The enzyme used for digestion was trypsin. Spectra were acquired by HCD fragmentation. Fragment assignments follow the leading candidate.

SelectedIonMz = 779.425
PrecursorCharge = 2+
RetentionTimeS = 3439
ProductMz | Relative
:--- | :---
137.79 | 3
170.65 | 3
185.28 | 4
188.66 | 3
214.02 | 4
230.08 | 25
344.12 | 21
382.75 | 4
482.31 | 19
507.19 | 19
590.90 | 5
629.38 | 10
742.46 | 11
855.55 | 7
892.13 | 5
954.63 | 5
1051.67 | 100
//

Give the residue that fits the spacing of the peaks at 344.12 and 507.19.
They sit 163.07 apart, and that matches tyrosine (Y) (residue mass 163.06).

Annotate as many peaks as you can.
482.31 y(4); 629.38 y(5) +F; 742.46 y(6) +L; 855.55 y(7) +I; 954.63 y(8) +V; 1051.67 y(9) +P; 230.08 b(2) +ND; 344.12 b(3) +N; 507.19 b(4) +Y

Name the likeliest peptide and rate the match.
NDNYPVILFPLPR [confident]

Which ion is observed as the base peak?
Peak m/z 1051.67 -> y(9): the last 9 residues (PVILFPLPR), charge 1+.

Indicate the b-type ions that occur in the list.
b2, b3 and b4.

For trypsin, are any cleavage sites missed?
Zero missed sites.

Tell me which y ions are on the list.
y4, y5, y6, y7, y8 and y9.